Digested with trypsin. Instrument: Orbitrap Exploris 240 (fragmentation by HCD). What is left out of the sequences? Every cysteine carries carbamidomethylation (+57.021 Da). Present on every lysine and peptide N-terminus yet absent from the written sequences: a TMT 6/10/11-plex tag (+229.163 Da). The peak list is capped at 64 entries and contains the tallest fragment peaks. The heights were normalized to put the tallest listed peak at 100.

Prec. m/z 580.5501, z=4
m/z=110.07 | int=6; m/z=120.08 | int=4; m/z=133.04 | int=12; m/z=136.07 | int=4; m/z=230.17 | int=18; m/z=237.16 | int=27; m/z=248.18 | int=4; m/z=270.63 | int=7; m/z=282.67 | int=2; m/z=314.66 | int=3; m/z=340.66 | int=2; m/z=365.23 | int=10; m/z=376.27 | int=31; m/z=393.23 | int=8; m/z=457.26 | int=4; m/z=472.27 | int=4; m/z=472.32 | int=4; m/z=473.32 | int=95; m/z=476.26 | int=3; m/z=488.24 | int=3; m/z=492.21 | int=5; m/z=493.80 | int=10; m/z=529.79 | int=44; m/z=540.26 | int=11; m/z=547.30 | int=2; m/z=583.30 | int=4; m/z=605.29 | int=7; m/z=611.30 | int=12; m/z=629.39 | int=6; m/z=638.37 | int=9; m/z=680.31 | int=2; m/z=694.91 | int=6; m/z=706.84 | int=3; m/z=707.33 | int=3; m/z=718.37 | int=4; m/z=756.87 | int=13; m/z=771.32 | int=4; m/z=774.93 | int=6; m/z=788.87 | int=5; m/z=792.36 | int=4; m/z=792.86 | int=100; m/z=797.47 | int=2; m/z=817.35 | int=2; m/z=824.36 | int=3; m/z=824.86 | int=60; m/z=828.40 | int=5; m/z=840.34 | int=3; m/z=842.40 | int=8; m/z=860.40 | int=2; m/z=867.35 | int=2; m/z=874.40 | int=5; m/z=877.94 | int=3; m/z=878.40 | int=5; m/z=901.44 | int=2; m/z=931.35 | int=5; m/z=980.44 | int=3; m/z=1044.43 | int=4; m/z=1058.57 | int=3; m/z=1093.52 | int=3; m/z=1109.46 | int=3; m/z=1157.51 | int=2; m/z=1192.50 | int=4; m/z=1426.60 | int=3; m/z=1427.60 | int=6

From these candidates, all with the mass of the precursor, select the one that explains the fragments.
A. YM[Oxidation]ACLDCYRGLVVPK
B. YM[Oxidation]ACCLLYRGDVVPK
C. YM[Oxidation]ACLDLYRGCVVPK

B; YM[Oxidation]ACCLLYRGDVVPK. Count of matched b and y ions: 10 for A, 15 for B and 10 for C.

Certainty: 0.99
Fragment ions:
473.32: y2
824.86: b11++
376.27: y1
237.16: y2++
230.17: cleaved tag
611.30: b3
133.04: imm C(cam)
540.26: b2
365.23: a1
638.37: y9++
393.23: b1
694.91: y10++
774.93: y11++
874.40: b12++
931.35: b5
492.21: int. YRGD
771.32: b4
136.07: imm Y
1044.43: b6
583.30: a3
1093.52: b7-CH4SO
980.44: b6-CH4SO
476.26: b2-CH4SO
707.33: b4-CH4SO
1157.51: b7
547.30: b3-CH4SO
867.35: b5-CH4SO